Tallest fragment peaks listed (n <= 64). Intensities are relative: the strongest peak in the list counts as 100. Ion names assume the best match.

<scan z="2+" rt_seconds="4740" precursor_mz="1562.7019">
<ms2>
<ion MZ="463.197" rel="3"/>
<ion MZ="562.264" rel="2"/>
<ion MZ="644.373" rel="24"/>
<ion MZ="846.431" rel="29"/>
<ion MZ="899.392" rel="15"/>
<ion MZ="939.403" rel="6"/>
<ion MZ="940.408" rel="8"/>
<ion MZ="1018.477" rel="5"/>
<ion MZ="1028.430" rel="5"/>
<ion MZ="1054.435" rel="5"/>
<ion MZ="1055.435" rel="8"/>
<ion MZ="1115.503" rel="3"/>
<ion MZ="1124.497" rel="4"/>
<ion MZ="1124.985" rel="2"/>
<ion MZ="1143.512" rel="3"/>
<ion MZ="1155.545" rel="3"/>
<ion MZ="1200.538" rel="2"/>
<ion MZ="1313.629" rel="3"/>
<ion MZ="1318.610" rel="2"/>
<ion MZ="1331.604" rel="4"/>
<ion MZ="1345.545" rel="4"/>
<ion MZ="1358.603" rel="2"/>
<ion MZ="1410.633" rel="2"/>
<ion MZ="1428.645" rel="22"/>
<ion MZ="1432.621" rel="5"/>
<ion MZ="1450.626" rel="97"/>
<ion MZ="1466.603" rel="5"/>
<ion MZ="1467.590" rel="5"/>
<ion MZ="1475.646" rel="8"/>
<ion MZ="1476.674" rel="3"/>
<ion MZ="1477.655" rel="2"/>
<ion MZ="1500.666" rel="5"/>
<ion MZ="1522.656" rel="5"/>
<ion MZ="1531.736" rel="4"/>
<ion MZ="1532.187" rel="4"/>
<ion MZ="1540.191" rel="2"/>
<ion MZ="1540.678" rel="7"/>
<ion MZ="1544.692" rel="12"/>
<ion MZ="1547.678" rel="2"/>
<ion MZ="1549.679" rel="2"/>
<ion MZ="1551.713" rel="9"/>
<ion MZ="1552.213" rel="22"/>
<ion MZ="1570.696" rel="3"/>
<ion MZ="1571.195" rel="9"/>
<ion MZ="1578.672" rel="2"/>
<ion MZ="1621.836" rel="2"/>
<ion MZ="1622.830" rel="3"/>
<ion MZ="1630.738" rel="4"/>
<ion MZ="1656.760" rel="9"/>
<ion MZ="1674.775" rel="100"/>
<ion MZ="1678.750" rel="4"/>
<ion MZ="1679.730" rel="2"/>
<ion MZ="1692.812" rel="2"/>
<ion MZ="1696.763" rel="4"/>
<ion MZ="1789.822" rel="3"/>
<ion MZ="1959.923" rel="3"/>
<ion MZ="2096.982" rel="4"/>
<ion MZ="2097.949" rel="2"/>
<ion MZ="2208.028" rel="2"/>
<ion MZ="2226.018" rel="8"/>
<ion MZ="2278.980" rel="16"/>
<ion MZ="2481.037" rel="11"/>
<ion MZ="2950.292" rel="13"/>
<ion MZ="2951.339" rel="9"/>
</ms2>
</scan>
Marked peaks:
y5	644.373
y7	846.431
y9	1018.477
y10	1155.545
y11	1318.610
y13	1476.674
y15	1674.775
y16	1789.822
y18	1959.923
y19	2096.982
y20	2226.018
y24²⁺	1331.604
b3	463.197
b4	562.264
b7	899.392
b8	1028.430
b12	1450.626
b13	1547.678
b20	2278.980
b22	2481.037
b26	2950.292
b26²⁺	1475.646
y15-H2O	1656.760
y20-H2O	2208.028
b12-H2O	1432.621
b14-H2O	1630.738
Proposed peptide: FWEVISDEHGIDPTGTYHGDSDLQLDR with a sodium ion in place of a proton (+21.982 Da) (unlocalised) (prob. 90%)
Species: Homo sapiens; Measured neutral mass: 3123.389 Da

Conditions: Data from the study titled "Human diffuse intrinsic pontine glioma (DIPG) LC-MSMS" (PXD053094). The sample comes from Homo sapiens. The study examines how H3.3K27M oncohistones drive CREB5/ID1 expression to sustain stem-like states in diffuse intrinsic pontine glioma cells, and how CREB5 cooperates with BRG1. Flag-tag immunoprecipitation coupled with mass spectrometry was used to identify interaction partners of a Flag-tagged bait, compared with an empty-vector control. Experimental condition: material: anti-Flag immunoprecipitate from whole-cell lysate; extract: Flag affinity pull-down, SDS-PAGE gel bands. The proteins were cleaved with trypsin. Which instrument and fragmentation? Q Exactive HF and HCD.